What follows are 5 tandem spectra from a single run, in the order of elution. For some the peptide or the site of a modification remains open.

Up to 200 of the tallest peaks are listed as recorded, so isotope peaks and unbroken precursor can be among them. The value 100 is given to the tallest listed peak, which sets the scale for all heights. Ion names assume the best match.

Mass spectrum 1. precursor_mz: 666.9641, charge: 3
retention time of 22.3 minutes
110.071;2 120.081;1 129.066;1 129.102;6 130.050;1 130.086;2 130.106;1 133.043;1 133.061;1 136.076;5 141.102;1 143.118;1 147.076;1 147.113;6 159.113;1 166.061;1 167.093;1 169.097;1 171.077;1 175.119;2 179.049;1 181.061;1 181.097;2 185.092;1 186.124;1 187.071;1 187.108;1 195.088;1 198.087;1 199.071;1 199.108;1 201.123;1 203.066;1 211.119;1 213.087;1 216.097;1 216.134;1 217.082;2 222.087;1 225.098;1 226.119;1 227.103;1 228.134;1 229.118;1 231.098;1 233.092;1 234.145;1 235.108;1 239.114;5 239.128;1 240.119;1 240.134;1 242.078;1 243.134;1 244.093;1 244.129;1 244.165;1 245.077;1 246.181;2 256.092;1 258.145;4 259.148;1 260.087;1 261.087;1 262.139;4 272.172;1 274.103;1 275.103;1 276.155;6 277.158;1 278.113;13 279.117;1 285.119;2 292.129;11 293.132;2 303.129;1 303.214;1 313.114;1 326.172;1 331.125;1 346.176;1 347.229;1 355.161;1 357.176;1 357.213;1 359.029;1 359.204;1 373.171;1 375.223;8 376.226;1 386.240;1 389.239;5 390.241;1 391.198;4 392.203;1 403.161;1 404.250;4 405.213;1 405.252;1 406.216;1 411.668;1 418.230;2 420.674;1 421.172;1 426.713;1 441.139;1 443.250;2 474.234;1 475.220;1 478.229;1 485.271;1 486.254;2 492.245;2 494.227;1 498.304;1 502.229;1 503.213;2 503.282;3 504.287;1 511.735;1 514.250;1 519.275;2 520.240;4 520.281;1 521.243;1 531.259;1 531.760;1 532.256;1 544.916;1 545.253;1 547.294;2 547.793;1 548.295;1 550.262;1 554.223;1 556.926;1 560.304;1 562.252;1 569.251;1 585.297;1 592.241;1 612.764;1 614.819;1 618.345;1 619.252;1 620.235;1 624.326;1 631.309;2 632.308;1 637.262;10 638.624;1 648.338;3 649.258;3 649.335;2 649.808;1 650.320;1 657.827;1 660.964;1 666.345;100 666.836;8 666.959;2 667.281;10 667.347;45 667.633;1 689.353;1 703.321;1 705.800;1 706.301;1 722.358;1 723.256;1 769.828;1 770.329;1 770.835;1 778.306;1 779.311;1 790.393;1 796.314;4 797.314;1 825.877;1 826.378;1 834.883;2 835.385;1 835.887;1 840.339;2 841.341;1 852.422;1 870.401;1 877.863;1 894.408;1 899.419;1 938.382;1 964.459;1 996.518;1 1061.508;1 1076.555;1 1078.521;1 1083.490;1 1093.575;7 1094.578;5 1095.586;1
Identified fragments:
129.102 → y1-H2O+
130.086 → y1-NH3+
130.106 → y1-H2O+ 13C
147.113 → y1+
203.066 → b2+
216.134 → y2-H2O+
234.145 → y2+
242.078 → b3-H2O+
260.087 → b3+
303.129 → a4+
313.114 → b4-H2O+
331.125 → b4+
418.230 → y4+
531.259 → y11++
531.760 → y11++ 13C
560.304 → y6+
660.964 → prec-H2O+++
723.256 → b8+
790.393 → y8+
825.877 → y17-H2O++
826.378 → y17-H2O++ 13C
834.883 → y17++
835.385 → y17++ 13C
835.887 → y17++ 13C2
870.401 → y18++
938.382 → b10+
964.459 → y10+
1061.508 → y11+
Best candidate: SDGAPASDSKPSSTEAAPSSK with a sodium ion in place of a proton (+21.982 Da); the site is not settled - 0.30; alternatively another sequence or form - 0.70
Precursor neutral mass: 1997.870 Da

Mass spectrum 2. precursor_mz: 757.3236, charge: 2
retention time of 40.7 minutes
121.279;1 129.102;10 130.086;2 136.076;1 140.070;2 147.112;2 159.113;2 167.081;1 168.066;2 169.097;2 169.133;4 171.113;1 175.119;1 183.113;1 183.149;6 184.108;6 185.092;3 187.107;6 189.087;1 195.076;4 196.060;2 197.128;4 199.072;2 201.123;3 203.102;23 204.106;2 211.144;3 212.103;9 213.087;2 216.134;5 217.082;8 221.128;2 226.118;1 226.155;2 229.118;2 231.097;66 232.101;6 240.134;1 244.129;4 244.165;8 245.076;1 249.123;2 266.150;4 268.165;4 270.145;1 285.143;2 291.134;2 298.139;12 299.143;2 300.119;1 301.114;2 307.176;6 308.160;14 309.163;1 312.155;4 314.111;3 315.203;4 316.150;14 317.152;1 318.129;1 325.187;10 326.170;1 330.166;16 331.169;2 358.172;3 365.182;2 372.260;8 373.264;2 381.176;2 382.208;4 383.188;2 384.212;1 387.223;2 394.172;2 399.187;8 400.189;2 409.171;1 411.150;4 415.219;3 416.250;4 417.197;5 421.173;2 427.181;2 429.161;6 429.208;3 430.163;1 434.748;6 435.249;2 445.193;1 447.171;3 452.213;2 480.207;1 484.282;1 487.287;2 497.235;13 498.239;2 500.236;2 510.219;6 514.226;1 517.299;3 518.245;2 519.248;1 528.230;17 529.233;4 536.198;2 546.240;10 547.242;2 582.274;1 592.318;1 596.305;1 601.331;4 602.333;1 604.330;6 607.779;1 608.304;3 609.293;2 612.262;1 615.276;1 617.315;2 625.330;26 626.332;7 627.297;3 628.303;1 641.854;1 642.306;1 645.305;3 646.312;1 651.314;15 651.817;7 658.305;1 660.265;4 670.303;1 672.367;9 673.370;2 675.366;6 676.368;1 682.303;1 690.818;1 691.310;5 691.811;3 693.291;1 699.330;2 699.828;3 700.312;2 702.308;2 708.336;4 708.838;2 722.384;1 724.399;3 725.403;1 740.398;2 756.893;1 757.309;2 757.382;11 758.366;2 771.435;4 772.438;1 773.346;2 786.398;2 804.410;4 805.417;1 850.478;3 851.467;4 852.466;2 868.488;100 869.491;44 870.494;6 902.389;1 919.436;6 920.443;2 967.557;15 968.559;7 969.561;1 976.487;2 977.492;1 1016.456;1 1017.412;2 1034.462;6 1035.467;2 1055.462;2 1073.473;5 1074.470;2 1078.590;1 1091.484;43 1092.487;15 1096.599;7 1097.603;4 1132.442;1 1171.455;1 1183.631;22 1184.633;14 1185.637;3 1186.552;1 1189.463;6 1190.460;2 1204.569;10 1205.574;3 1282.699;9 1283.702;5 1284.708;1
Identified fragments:
129.102 → y1-H2O+
130.086 → y1-NH3+
147.112 → y1+
184.108 → a2+
195.076 → b2-NH3+
212.103 → b2+
216.134 → y2-H3PO4+
268.165 → internal PLG
307.176 → b3-H2O+
308.160 → b3-NH3+
309.163 → b3-NH3+ 13C
314.111 → y2+
315.203 → y3-H3PO4+
325.187 → b3+
365.182 → b4-NH3+
382.208 → b4+
416.250 → y4-H3PO4+
480.207 → b5-NH3+
497.235 → b5+
498.239 → b5+ 13C
514.226 → y4+
517.299 → y5-H3PO4+
546.240 → y11-H3PO4++
604.330 → y6-H3PO4+
612.262 → b6+
615.276 → y5+
651.314 → y13-H3PO4++
651.817 → y13-H3PO4++ 13C
675.366 → y7-H3PO4+
676.368 → y7-H3PO4+ 13C
702.308 → y6+
708.336 → prec-H3PO4++
708.838 → prec-H3PO4++ 13C
773.346 → y7+
804.410 → y8-H3PO4+
805.417 → y8-H3PO4+ 13C
902.389 → y8+
919.436 → y9-H3PO4+
920.443 → y9-H3PO4+ 13C
1017.412 → y9+
1034.462 → y10-H3PO4+
1035.467 → y10-H3PO4+ 13C
1091.484 → y11-H3PO4+
1092.487 → y11-H3PO4+ 13C
1132.442 → y10+
1171.455 → y11-H2O+
1189.463 → y11+
1190.460 → y11+ 13C
1204.569 → y12-H3PO4+
1205.574 → y12-H3PO4+ 13C
Best candidate: NPLGDDEASTTVS(+79.97)K - 0.99
Bond coverage: 11 of 13; Precursor neutral mass: 1512.633 Da; Stretches of unproven order: N1-P2, T11-V12

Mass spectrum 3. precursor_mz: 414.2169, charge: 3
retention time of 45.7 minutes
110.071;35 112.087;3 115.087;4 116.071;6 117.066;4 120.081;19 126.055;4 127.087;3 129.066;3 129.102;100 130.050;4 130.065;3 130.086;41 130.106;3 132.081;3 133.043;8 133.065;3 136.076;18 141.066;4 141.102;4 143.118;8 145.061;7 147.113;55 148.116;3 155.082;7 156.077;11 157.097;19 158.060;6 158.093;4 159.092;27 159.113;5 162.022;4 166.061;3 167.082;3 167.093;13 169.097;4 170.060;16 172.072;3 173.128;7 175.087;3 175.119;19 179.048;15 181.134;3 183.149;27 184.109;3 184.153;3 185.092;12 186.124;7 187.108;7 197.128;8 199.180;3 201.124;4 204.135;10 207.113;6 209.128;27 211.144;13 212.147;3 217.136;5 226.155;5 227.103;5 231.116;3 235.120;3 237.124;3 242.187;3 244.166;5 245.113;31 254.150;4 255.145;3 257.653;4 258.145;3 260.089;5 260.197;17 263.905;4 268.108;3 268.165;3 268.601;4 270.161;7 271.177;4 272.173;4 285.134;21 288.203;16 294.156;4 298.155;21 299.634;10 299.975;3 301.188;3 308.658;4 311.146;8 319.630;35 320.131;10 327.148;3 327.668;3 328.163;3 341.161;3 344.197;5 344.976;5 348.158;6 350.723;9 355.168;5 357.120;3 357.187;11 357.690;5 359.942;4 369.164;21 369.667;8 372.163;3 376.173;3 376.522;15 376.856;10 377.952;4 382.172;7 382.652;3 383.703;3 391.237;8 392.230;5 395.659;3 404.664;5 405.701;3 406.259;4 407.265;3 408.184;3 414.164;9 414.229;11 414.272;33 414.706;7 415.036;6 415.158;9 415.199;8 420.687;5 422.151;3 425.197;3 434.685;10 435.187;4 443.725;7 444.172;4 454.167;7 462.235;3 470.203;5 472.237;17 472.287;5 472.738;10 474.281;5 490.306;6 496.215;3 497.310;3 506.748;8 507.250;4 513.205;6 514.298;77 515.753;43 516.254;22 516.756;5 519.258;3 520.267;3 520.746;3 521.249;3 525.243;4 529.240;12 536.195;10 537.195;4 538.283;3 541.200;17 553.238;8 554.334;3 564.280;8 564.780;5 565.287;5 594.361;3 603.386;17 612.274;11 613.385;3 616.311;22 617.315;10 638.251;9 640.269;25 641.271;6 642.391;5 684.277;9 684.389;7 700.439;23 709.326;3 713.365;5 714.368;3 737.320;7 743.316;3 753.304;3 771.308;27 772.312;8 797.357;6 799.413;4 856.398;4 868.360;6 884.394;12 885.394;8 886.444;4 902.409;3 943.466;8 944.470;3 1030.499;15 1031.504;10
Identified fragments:
110.071 → imm H
129.102 → y1-H2O+
130.086 → y1-NH3+
147.113 → y1+
148.116 → y1+ 13C
183.149 → a2+
184.153 → a2+ 13C
211.144 → b2+
212.147 → b2+ 13C
242.187 → y2-H2O+
260.089 → internal GSD
260.197 → y2+
344.197 → internal VML
376.173 → b7++
376.522 → y10+++
376.856 → y10+++ 13C
391.237 → y3+
425.197 → internal H(+57.02)VM
443.725 → y7++
444.172 → internal PSGSD
454.167 → internal GSDH(+57.02)
472.237 → y8++
472.738 → y8++ 13C
490.306 → y4+
496.215 → internal SDH(+57.02)V
506.748 → y9-H2O++
507.250 → y9-H2O++ 13C
515.753 → y9++
516.254 → y9++ 13C
516.756 → y9++ 13C2
538.283 → internal H(+57.02)VML
564.280 → y10++
564.780 → y10++ 13C
638.251 → internal PSGSDH(+57.02)
684.389 → y5+
799.413 → y6+
886.444 → y7+
943.466 → y8+
944.470 → y8+ 13C
1030.499 → y9+
1031.504 → y9+ 13C
Best candidate: LPSGSDH(+57.02)VMLK - 0.90
Bond coverage: 10 of 10; Precursor neutral mass: 1239.629 Da; Stretches of unproven order: none

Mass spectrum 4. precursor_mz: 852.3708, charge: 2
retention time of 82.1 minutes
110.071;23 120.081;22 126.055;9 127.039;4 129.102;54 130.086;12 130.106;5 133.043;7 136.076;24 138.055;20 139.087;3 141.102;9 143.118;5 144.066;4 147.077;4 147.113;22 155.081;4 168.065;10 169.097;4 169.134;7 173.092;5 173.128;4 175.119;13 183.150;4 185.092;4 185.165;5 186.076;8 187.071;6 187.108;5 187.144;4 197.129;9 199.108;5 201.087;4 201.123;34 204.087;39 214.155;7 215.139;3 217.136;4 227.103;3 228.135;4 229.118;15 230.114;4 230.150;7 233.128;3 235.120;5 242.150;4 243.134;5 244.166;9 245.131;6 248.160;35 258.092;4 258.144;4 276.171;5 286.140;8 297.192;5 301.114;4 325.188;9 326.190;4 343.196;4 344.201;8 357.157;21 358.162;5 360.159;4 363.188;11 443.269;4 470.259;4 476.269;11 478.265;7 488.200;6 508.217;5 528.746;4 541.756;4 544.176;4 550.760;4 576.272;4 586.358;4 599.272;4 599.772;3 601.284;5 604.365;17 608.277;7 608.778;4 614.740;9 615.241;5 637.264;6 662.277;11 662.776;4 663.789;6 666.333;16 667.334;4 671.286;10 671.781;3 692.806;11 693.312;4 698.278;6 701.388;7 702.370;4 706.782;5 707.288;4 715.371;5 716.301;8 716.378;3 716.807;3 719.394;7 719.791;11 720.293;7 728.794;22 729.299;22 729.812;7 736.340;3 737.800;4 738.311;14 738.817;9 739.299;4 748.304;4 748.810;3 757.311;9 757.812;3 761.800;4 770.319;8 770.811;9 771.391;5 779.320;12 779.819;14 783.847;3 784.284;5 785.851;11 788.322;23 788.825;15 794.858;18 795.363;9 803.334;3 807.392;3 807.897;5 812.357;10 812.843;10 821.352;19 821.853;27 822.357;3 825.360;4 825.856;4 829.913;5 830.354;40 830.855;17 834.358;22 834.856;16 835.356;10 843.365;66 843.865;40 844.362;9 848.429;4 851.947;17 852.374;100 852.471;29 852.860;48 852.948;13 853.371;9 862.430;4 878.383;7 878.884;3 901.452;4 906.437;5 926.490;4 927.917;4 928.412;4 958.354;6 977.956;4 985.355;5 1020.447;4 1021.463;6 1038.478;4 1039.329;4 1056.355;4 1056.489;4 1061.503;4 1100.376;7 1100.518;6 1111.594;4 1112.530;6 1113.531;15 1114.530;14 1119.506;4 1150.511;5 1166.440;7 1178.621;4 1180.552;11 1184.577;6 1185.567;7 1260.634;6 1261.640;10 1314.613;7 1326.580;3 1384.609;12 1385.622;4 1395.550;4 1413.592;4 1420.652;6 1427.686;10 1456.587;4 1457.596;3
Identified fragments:
129.102 → y1-H2O+
130.086 → y1-NH3+
130.106 → y1-H2O+ 13C
147.113 → y1+
201.123 → a2+
229.118 → b2+
230.150 → y2-H2O+
248.160 → y2+
360.159 → b3+
363.188 → y3+
476.269 → y4+
541.756 → y9-H2O++
550.760 → y9++
586.358 → y5-H2O+
599.272 → y10-H2O++
599.772 → y10-H2O++ 13C
604.365 → y5+
608.277 → y10++
608.778 → y10++ 13C
614.740 → b10++
615.241 → b10++ 13C
662.277 → b11-H2O++
662.776 → b11-H2O++ 13C
663.789 → y11-H2O++
671.286 → b11++
701.388 → y6-H2O+
702.370 → y6-NH3+
719.394 → y6+
719.791 → b12-H2O++
720.293 → b12-H2O++ 13C
728.794 → b12++
729.299 → b12++ 13C
738.311 → y12++
738.817 → y12++ 13C
770.319 → b13-H2O++
770.811 → b13-NH3++
779.320 → b13++
779.819 → b13++ 13C
785.851 → y13-H2O++
794.858 → y13++
795.363 → y13++ 13C
843.365 → prec-H2O++
843.865 → prec-H2O++ 13C
844.362 → prec-H2O++ 13C2
852.374 → prec++
985.355 → b8+
1100.376 → b9+
1100.518 → y9+
1326.580 → y11-H2O+
1456.587 → b12+
1457.596 → b12+ 13C
Best candidate: DIMEDTIEDKLDTK with a calcium ion in place of two protons (+37.947 Da) (unlocalised) - 0.90
Precursor neutral mass: 1702.727 Da

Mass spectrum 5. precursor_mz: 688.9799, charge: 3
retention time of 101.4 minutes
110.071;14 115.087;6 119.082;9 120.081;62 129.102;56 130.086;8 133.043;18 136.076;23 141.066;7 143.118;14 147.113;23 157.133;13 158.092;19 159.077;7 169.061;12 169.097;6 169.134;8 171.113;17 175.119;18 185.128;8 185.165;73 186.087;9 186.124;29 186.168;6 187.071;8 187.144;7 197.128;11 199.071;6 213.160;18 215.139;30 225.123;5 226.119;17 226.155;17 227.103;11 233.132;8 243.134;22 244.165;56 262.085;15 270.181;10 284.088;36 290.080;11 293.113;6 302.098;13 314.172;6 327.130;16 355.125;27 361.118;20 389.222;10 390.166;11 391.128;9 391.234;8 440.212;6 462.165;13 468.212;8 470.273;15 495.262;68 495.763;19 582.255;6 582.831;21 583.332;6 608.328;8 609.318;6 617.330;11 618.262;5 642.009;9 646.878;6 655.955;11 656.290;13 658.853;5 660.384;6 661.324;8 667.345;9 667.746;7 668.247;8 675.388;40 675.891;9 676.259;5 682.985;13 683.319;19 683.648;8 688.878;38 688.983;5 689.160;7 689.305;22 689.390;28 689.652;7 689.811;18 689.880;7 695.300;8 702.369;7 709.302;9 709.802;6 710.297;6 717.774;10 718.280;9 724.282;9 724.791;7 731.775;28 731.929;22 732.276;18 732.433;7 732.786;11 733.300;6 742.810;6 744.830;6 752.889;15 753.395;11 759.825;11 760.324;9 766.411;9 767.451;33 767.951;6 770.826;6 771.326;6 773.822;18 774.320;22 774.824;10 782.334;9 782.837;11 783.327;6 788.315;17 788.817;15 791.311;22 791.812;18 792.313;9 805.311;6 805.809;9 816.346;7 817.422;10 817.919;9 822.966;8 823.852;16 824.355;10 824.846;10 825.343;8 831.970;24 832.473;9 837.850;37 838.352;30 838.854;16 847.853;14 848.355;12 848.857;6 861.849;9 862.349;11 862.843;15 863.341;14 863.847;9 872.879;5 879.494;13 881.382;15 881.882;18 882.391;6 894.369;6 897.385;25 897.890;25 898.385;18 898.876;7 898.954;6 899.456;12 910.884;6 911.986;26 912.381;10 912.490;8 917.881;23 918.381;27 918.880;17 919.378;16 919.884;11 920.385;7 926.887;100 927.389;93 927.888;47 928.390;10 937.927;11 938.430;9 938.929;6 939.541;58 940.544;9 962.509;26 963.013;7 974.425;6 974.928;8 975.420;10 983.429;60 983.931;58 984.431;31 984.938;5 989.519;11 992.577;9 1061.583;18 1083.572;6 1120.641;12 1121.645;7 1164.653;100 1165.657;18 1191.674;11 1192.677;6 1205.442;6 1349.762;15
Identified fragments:
110.071 → imm H
120.081 → imm F
129.102 → y1-H2O+
130.086 → y1-NH3+
133.043 → imm C(cam)
136.076 → imm Y
147.113 → y1+
185.165 → a2+
186.168 → a2+ 13C
213.160 → b2+
226.155 → y2-H2O+
244.165 → y2+
270.181 → b3+
391.234 → y3+
618.262 → y14+++
655.955 → y15+++
656.290 → y15+++ 13C
688.983 → prec+++
709.302 → b11++
709.802 → b11++ 13C
710.297 → b11++ 13C2
744.830 → y11++
773.822 → b12++
774.320 → b12++ 13C
774.824 → b12++ 13C2
837.850 → b13++
838.352 → b13++ 13C
838.854 → b13++ 13C2
894.369 → y7-H2O+
912.381 → y7+
917.881 → y14-H2O++
918.381 → y14-H2O++ 13C
918.880 → y14-H2O++ 13C2
919.378 → y14-H2O++ 13C3
926.887 → y14++
927.389 → y14++ 13C
927.888 → y14++ 13C2
928.390 → y14++ 13C3
974.425 → y15-H2O++
974.928 → y15-NH3++
983.429 → y15++
983.931 → y15++ 13C
984.431 → y15++ 13C2
984.938 → y15++ 13C3
Best candidate: VLGFC(+57.02)HYYLPEEQFPK with a potassium ion in place of a proton (+37.956 Da); the site is not settled - 0.90
Precursor neutral mass: 2063.918 Da

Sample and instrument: The sample analysed here came from Bos taurus. The sample: material: rod outer segment membranes. Cleaved with trypsin. The instrument was Orbitrap Exploris 480, and the fragmentation method was HCD.